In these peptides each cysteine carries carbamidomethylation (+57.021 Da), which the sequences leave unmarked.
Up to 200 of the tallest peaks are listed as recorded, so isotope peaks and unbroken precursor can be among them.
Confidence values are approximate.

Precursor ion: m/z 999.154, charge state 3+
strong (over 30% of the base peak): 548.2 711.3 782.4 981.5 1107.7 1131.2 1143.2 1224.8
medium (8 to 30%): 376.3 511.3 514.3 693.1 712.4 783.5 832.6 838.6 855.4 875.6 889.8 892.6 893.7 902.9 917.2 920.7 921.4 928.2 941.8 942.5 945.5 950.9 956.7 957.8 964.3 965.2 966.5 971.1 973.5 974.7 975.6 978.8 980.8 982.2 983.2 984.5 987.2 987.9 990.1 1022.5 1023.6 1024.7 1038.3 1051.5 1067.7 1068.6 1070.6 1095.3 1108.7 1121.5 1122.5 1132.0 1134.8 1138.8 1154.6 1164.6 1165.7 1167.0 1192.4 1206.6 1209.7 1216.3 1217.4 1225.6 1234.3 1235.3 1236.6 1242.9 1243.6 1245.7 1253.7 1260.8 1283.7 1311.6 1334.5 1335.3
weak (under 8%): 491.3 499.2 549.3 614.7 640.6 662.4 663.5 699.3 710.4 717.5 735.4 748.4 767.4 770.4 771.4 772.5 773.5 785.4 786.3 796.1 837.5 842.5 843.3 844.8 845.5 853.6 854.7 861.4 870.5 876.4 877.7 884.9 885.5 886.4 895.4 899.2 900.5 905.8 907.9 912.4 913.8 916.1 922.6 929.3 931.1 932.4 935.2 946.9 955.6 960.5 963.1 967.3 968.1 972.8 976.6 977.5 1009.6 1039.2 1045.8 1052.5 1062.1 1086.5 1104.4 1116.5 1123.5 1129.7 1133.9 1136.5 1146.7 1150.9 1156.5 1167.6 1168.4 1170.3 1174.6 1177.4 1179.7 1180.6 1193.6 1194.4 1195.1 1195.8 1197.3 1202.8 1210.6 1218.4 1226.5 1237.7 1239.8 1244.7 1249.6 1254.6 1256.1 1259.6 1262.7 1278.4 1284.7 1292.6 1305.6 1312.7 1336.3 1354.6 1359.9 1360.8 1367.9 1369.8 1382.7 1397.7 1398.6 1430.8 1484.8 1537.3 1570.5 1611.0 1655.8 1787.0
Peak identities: 376.3 y3, 491.3 y4, 548.2 y5, 711.3 y6, 782.4 y7, 895.4 y8, 1209.7 y11, 1022.5 y18²⁺, 1292.6 y23²⁺, 511.3 b5, 855.4 b8, 1164.6 b11, 1787.0 b16, 1107.7 b20²⁺, 1143.2 b21²⁺, 1224.8 b22²⁺, 1121.5 y10-NH3, 1305.6 y12-NH3, 1146.7 b11-H2O, 920.7 b17-H2O²⁺, 1023.6 a10, 1051.5 b10 or b19²⁺, 549.3 y5 isotope, 712.4 y6 isotope, 783.5 y7 isotope, 1122.5 y10-NH3 isotope, 1165.7 b11 isotope, 1210.6 y11 isotope
Assignment: QIGIVSQEPVLFDCSIAENIAYGDNSR - 90%
PTMs: only the fixed ones
Elemental formula: C129H203N35O45S
Cleavages seen: 12 of 26
Order not shown by the fragments: Q1-I4, S6-E8, V10-L11, F12-I16, A17-N19, N25-R27

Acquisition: Sample from Magallana gigas. Sample details: material: gill mitochondria; extract: phosphoprotein-enriched mitochondrial proteins. enzyme=trypsin. Fragment tolerance: 0.5 m/z.